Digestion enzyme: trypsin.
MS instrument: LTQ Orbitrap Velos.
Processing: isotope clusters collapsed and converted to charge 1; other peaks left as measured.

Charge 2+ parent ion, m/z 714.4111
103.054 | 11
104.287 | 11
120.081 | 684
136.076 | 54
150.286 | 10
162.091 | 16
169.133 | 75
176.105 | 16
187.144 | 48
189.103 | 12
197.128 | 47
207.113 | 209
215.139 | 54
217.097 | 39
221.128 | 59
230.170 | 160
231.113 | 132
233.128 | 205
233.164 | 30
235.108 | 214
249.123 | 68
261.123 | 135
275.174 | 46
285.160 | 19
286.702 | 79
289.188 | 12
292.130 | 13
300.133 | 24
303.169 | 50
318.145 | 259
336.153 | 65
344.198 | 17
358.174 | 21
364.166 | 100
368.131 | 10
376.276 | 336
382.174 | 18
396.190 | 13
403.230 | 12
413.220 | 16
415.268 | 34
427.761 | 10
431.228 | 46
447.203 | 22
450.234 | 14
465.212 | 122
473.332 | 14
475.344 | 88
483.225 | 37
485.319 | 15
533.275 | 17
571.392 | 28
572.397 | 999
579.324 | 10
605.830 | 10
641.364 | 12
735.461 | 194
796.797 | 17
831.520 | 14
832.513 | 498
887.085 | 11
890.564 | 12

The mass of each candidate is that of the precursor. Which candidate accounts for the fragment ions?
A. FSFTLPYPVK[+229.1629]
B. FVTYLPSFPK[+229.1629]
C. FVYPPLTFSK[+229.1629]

Pick A, FSFTLPYPVK[+229.1629].

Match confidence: firm
Labelled peaks: 120.081 is immonium F | 136.076 is immonium Y | 169.133 is PV-CO internal | 187.144 is TL-CO internal | 197.128 is PV internal | 207.113 is a2 | 215.139 is TL internal | 217.097 is b2-H2O | 221.128 is FT-CO internal | 230.170 is tag ion | 231.113 is FT-H2O internal | 233.128 is PY-CO internal | 235.108 is b2 | 249.123 is FT internal | 261.123 is PY internal | 318.145 is SFT-H2O internal | 336.153 is SFT internal | 358.174 is PYP internal | 364.166 is b3-H2O | 376.276 is y1 | 382.174 is b3 | 465.212 is b4-H2O | 475.344 is y2 | 483.225 is b4 | 572.397 is y3 | 735.461 is y4 | 832.513 is y5